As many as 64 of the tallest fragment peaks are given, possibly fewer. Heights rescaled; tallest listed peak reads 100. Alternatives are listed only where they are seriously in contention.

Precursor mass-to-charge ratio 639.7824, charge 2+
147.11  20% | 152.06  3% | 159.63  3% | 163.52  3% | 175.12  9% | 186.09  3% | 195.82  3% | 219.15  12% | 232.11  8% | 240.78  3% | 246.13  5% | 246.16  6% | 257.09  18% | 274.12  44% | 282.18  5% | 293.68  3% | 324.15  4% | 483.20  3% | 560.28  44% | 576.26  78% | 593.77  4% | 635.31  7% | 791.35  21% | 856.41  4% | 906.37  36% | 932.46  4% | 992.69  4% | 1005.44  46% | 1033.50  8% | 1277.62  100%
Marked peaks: y1 +R at 175.12, y5 at 576.26, y7 +SQ at 791.35, y8 +D at 906.37, y9 +V at 1005.44, b2 +LC(cam) at 274.12, a2 at 246.13
Ranked matches:
  LC(cam)VDSQPGC(cam)SR (confident)
Elemental formula: C49H83N17O19S2; Monoisotopic mass: 1277.5493 Da; Precursor mass error: +0.8 ppm; Bond coverage: 5 of 10; Protein: Uncharacterized protein D1044.6 (D1044.6, P41954); Location: 73-83; Protein's organism: Caenorhabditis elegans; Observed mass: 1277.550 Da

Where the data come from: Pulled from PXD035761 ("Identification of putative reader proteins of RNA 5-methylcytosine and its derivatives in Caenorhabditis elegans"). Sample organism: Caenorhabditis elegans. Experimental condition: material: whole worm lysate, RNA bait pulldown; time: gravid adult; medium: NGM plates with E. coli HB101. Digested with trypsin. Acquisition instrument: Q Exactive. Note that fragments of known charge are reported as if singly charged.